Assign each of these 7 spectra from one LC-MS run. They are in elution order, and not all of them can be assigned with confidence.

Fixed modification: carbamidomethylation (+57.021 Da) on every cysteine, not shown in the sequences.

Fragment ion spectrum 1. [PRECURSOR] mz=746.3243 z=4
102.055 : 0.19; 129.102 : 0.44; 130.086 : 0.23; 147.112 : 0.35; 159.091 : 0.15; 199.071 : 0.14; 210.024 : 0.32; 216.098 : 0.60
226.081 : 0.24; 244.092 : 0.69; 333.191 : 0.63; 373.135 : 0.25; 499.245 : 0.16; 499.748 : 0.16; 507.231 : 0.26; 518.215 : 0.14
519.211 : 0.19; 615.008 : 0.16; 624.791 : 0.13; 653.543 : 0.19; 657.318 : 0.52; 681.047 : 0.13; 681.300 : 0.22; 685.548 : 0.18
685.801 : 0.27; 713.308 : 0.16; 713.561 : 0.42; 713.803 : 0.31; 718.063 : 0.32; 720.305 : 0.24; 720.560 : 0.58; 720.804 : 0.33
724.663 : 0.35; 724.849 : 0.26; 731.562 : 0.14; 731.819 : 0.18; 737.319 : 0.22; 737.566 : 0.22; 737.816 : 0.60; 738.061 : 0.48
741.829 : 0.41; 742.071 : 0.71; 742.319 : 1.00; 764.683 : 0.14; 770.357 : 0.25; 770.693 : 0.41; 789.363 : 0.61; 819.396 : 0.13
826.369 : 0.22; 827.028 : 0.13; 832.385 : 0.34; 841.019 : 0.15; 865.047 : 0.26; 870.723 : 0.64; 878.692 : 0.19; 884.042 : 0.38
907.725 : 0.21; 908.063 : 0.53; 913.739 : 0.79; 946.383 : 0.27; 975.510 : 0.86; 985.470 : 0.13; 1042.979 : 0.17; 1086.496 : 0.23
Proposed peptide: NEEDEGHSN[Deamidated]SSPRHSEAATAQREEWK 80%; else other 20%
Peak annotations: 147.112 y1, 333.191 y2, 985.470 y17^2, 657.318 y17^3, 1042.979 y18^2, 1086.496 y19^2, 724.663 y19^3, 770.357 y20^3, 789.363 y21^3, 832.385 y22^3, 870.723 y23^3, 913.739 y24^3, 685.548 y24^4, 244.092 b2, 373.135 b3, 841.019 b23^3, 884.042 b24^3, 129.102 y1-H2O, 130.086 y1-NH3, 226.081 b2-H2O, 216.098 a2, 741.829 p-H2O^4, 742.071 p-NH3^4, 102.055 immonium E, 159.091 immonium W, 685.801 y24^4 13C, 742.319 p-NH3^4 13C, 770.693 y20^3 13C

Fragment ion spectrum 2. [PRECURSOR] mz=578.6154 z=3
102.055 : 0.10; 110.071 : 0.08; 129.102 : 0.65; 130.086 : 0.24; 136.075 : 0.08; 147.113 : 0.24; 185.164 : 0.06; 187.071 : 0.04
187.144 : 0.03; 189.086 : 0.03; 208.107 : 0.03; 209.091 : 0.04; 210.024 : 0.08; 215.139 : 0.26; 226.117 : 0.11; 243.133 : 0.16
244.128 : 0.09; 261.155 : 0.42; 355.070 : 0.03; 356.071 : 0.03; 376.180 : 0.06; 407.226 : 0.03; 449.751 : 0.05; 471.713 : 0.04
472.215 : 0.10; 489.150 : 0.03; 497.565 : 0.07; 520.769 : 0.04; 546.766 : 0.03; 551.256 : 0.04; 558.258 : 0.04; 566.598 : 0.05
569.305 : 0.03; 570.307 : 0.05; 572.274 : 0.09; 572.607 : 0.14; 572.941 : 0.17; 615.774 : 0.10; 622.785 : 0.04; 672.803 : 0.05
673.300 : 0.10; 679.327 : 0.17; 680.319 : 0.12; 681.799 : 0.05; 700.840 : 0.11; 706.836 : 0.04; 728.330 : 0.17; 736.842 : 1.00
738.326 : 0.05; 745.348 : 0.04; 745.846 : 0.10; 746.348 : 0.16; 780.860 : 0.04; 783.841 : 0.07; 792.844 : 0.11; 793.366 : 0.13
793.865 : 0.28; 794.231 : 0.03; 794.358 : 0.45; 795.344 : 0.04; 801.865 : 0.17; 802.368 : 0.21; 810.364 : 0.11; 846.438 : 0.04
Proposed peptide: LEEEINRRMADDNK isolated at M+1 85%; else other 15%
Peak annotations: 147.113 y1, 261.155 y2, 376.180 y3, 745.846 y12^2, 810.364 y13^2, 243.133 b2, 520.769 b8^2, 679.327 b11^2, 736.842 b12^2, 793.865 b13^2, 129.102 y1-H2O, 130.086 y1-NH3, 244.128 y2-NH3, 551.256 y9-H2O^2, 801.865 y13-NH3^2, 728.330 b12-NH3^2, 215.139 a2, 572.274 p-H2O^3, 572.607 p-NH3^3, 187.071 internal AD, 102.055 immonium E, 572.941 p-NH3^3 13C, 746.348 y12^2 13C, 802.368 y13-NH3^2 13C

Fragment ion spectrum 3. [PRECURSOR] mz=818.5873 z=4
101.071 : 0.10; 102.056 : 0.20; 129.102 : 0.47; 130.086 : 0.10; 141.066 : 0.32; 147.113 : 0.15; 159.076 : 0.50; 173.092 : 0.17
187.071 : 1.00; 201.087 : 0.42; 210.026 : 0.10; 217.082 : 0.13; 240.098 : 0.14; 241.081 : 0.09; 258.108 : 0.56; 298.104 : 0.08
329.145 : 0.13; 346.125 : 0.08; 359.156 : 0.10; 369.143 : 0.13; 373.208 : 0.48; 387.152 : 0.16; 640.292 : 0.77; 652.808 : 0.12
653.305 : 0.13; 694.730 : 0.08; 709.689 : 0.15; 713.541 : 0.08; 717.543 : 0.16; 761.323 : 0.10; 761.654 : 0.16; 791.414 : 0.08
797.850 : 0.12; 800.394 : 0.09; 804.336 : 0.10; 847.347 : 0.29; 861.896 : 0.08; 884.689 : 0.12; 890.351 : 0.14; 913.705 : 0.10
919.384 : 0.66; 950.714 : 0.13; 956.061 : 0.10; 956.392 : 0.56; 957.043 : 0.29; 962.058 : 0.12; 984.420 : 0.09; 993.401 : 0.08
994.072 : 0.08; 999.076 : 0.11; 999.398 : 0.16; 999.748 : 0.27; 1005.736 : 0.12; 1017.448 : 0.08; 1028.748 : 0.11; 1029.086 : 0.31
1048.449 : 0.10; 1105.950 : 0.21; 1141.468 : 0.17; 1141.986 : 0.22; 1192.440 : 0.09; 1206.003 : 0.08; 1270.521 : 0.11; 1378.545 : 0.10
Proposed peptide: GEAEQSEEEADEEDKAEDAREEEYEPEK isolated at M+1 99%
Peak annotations: 147.113 y1, 373.208 y3, 640.292 y10^2, 797.850 y13^2, 861.896 y14^2, 1048.449 y17^2, 1105.950 y18^2, 1141.468 y19^2, 761.323 y19^3, 1206.003 y20^2, 804.336 y20^3, 1270.521 y21^2, 847.347 y21^3, 890.351 y22^3, 1378.545 y23^2, 919.384 y23^3, 962.058 y24^3, 1028.748 y26^3, 187.071 b2, 258.108 b3, 387.152 b4, 999.076 b26^3, 129.102 y1-H2O, 130.086 y1-NH3, 240.098 b3-H2O, 369.143 b4-H2O, 159.076 a2, 359.156 a4, 173.092 internal EA-CO, 201.087 internal EA, 217.082 internal SE, 329.145 internal AEQ, 346.125 internal SEE, 101.071 immonium Q, 102.056 immonium E, 761.654 y19^3 13C, 1029.086 y26^3 13C

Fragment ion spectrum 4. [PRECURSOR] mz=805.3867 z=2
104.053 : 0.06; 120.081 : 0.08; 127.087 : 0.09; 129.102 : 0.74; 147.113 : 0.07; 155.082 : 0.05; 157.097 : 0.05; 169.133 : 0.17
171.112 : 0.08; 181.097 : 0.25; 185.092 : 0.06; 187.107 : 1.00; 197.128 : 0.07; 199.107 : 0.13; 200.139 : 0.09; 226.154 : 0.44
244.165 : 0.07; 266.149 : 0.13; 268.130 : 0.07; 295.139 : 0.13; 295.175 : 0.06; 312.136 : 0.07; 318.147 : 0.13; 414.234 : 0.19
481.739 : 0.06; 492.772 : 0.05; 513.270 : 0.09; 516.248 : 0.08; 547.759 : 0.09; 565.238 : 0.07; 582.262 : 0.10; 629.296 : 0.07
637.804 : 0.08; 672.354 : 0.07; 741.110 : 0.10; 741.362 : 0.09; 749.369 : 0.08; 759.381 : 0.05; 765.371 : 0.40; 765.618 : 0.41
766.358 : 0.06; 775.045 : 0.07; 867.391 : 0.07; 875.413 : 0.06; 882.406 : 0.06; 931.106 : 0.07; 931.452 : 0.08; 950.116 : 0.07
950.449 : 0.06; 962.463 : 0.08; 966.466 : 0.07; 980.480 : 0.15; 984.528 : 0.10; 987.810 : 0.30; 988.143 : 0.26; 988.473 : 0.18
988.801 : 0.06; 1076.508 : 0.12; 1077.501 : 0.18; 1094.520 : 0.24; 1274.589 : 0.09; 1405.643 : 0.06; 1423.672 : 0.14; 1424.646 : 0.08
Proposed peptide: QHSQTPSTLNPTMPA 99%
Peak annotations: 187.107 y2, 318.147 y3, 516.248 y5, 931.452 y9, 741.362 y14^2, 582.262 b5, 766.358 b7, 867.391 b8, 980.480 b9, 1094.520 b10, 547.759 b10^2, 1423.672 b13, 565.238 b5-NH3, 962.463 b9-H2O, 481.739 b9-H2O^2, 1076.508 b10-H2O, 1077.501 b10-NH3, 1274.589 b12-H2O, 637.804 b12-H2O^2, 1405.643 b13-H2O, 513.270 internal PSTLN, 104.053 immonium M

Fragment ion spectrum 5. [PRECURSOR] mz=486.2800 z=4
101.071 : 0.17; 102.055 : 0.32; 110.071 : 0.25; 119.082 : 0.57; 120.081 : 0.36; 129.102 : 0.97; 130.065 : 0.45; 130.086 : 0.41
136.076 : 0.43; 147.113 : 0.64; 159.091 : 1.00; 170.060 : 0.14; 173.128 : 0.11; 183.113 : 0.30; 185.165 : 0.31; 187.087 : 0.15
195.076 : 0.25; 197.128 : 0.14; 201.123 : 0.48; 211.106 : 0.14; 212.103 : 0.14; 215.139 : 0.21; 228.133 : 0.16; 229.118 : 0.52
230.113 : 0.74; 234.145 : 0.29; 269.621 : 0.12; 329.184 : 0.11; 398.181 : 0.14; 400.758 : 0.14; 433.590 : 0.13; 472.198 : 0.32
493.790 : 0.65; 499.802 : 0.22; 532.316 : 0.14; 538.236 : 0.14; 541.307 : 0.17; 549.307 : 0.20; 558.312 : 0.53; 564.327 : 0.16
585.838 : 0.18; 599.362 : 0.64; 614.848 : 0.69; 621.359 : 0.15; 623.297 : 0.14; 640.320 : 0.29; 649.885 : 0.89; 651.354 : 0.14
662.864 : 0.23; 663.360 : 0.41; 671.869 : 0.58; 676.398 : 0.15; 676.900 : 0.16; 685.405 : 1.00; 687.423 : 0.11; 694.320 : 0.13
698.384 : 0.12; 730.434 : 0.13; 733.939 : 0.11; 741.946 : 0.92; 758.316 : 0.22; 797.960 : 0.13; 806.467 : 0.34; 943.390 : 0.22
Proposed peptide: TQVELATGQLGLRRAAQK isolated at M+2 90%
Peak annotations: 147.113 y1, 599.362 y11^2, 649.885 y12^2, 433.590 y12^3, 685.405 y13^2, 741.946 y14^2, 806.467 y15^2, 230.113 b2, 329.184 b3, 797.960 b15^2, 129.102 y1-H2O, 130.086 y1-NH3, 676.398 y13-H2O^2, 212.103 b2-H2O, 101.071 immonium Q, 102.055 immonium E, 676.900 y13-H2O^2 13C

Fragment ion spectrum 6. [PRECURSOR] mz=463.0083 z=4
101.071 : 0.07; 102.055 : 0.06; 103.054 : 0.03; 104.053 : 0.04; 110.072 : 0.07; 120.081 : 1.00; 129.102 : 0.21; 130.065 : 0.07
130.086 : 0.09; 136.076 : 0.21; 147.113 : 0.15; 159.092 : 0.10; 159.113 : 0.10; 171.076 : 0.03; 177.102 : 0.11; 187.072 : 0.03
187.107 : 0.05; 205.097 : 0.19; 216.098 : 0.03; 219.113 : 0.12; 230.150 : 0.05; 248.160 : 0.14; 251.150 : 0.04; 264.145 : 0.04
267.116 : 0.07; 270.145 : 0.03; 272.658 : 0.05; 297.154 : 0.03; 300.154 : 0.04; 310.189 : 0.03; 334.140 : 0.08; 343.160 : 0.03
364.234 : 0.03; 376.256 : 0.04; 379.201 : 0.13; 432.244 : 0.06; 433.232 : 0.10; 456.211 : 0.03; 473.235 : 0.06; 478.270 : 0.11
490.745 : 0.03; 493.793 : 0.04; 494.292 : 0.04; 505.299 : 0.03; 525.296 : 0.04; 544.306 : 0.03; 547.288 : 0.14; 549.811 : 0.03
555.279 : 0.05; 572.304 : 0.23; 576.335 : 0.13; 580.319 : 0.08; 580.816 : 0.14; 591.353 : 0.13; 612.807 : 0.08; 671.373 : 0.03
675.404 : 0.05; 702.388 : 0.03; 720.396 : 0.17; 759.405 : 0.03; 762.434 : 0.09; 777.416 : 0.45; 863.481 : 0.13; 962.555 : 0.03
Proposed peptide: TKENVVQSVTSVAEKTK isolated at M+1 99%
Peak annotations: 147.113 y1, 248.160 y2, 376.256 y3, 505.299 y4, 576.335 y5, 675.404 y6, 762.434 y7, 863.481 y8, 432.244 y8^2, 962.555 y9, 525.296 y10^2, 230.150 b2, 473.235 b4, 572.304 b5, 671.373 b6, 129.102 y1-H2O, 130.086 y1-NH3, 580.319 y11-H2O^2, 580.816 y11-NH3^2, 456.211 b4-NH3, 555.279 b5-NH3, 544.306 a5, 300.154 internal VAE, 343.160 internal ENV, 101.071 immonium Q, 102.055 immonium E

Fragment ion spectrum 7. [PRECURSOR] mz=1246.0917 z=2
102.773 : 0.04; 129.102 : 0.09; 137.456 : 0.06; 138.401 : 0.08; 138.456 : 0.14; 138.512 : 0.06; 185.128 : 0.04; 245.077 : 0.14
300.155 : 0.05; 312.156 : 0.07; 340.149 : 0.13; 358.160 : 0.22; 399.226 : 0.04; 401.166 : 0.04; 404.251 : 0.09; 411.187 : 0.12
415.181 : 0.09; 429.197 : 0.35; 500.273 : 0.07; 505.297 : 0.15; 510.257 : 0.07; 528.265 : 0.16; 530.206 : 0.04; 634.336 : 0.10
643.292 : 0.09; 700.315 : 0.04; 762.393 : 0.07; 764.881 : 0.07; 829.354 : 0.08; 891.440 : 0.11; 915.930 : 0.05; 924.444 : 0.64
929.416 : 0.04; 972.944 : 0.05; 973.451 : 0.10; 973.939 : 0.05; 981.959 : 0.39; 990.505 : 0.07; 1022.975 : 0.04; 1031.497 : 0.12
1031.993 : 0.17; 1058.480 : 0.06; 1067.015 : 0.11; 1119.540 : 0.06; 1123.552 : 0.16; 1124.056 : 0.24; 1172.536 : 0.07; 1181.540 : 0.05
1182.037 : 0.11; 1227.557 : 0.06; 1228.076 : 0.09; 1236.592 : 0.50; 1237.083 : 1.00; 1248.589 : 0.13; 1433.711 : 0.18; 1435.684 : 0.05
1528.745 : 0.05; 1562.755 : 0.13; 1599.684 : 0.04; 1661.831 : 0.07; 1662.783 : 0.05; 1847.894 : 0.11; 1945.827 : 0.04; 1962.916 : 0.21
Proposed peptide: EDIAVN[Deamidated]GEVEGKEEVEQETKEK isolated at M+1 90%
Peak annotations: 404.251 y3, 505.297 y4, 634.336 y5, 762.393 y6, 891.440 y7, 990.505 y8, 1119.540 y9, 1248.589 y10, 1433.711 y12, 1562.755 y13, 1661.831 y14, 1847.894 y16, 924.444 y16^2, 1962.916 y17, 981.959 y17^2, 1031.497 y18^2, 1067.015 y19^2, 1123.552 y20^2, 245.077 b2, 358.160 b3, 429.197 b4, 528.265 b5, 643.292 b6, 700.315 b7, 829.354 b8, 1172.536 b21^2, 129.102 y1-H2O, 915.930 y16-NH3^2, 972.944 y17-H2O^2, 973.451 y17-NH3^2, 1022.975 y18-NH3^2, 340.149 b3-H2O, 411.187 b4-H2O, 510.257 b5-H2O, 500.273 a5, 1236.592 p-H2O^2, 1237.083 p-NH3^2, 185.128 internal IA, 300.155 internal DIA, 399.226 internal DIAV, 401.166 internal VN[Deamidated]GE, 415.181 internal GEVE, 1031.993 y18^2 13C, 1124.056 y20^2 13C

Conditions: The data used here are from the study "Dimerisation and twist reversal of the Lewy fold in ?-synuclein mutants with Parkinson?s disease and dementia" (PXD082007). The sample under study is from Homo sapiens. Sample details: material: brain; extract: sarkosyl-insoluble fraction; clinical group: Parkinson's disease; method: label-free LC-MS/MS, Q Exactive Plus. The protease here was trypsin. MS/MS fragmentation: HCD.